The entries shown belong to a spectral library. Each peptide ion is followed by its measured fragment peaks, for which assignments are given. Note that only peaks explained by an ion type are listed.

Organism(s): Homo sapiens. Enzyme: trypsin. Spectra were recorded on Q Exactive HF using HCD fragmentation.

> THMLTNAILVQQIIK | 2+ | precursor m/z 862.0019
129.103 37 y1-H2O
147.113 19 y1
239.114 100 b2
370.156 76 b3
483.242 12 b4
629.400 17 y5
728.474 12 y6
769.363 19 b7
841.563 14 y7
882.453 21 b8
995.523 21 b9
1077.578 11 b10-NH3
1139.714 17 y10
1240.767 26 y11
1353.854 19 y12
1484.900 27 y13
Est. probability: 99%